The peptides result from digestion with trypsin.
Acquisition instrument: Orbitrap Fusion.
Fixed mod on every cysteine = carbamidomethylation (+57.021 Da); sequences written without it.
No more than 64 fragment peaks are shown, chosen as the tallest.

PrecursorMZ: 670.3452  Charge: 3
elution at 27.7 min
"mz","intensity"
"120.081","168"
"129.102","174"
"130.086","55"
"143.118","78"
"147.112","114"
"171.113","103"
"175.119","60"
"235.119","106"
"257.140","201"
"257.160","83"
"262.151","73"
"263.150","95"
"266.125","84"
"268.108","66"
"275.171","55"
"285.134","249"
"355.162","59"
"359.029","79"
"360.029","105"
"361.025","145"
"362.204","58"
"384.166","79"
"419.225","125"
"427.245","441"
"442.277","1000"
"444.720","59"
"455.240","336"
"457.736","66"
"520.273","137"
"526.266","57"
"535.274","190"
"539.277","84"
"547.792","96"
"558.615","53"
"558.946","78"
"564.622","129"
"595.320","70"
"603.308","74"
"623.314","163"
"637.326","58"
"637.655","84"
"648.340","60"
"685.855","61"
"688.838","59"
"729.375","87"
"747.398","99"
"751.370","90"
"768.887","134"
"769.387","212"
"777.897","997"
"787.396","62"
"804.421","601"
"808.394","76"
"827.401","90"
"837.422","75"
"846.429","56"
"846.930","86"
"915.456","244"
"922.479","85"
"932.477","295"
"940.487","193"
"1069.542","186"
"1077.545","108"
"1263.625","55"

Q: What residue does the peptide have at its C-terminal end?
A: Lysine, i.e. K.

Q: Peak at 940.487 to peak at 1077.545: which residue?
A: Observed difference: 137.058. Matching residue: histidine (H). Residue mass: 137.059.

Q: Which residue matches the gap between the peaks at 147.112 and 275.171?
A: The gap comes to 128.059. The residue that fits is glutamine (Q), residue mass 128.059.

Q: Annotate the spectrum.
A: y1 at 147.112; y2 at 275.171; y3 at 362.204; y4 at 419.225; y5 at 520.273; y8 at 747.398; y9 at 804.421; y10 at 932.477; y11 at 1069.542; y11^2 at 535.274; y14^2 at 685.855; y15^2 at 729.375; y16^2 at 777.897; y17^2 at 846.429; y17^3 at 564.622; y19^3 at 637.326; b2 at 171.113; b4 at 455.240; b8 at 827.401; b9 at 940.487; b10 at 1077.545; b10^2 at 539.277; b11^2 at 603.308; b14^2 at 688.838; y1-18 at 129.102; y1-17 at 130.086; y2-18 at 257.160; y9-17 at 787.396; y10-17 at 915.456; y10-18^2 at 457.736; y11-18^2 at 526.266; y16-18^2 at 768.887; y16-17^2 at 769.387; y17-18^2 at 837.422; b9-18 at 922.479; a2 at 143.118; a4 at 427.245; int(HP) at 235.119; int(FH-28) at 257.140; int(HQ) at 266.125; int(FH) at 285.134; int(PSSTLH) at 623.314; imm(F) at 120.081; y19^3 13C at 637.655; y17^2 13C at 846.930

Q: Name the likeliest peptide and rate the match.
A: VAFHPSSTLHQGGGITGSQK
P(correct): 99%